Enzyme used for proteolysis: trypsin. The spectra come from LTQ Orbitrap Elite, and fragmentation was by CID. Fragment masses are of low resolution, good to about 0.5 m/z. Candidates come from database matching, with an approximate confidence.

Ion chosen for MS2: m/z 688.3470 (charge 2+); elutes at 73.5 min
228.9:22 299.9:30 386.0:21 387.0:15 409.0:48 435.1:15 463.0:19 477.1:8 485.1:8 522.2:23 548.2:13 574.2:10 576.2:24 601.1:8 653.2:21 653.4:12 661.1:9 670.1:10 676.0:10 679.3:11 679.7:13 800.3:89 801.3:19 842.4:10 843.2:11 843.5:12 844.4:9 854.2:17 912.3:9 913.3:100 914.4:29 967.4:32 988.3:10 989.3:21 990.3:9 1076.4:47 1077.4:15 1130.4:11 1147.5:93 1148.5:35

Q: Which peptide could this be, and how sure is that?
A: VEAYIDYLYAR
Assignment confidence: almost certain, 99%

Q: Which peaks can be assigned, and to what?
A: y3 +YAR at 409.0; y4 +L at 522.2; y6 +DY at 800.3; y7 +I at 913.3; y8 +Y at 1076.4; y9 +A at 1147.5; y9^2+ at 574.2; b2 +VE at 228.9; b3 +A at 299.9; b4 +Y at 463.0; b5 +I at 576.2; b7 +DY at 854.2; b8 +L at 967.4; b9 +Y at 1130.4; a4 at 435.1; a5 at 548.2; precursor-H2O^2+ at 679.3; y6 isotope at 801.3; y7 isotope at 914.4; y8 isotope at 1077.4; y9 isotope at 1148.5

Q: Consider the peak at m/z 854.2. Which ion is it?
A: m/z 854.2: b7, the first 7 residues (VEAYIDY), charge 1+.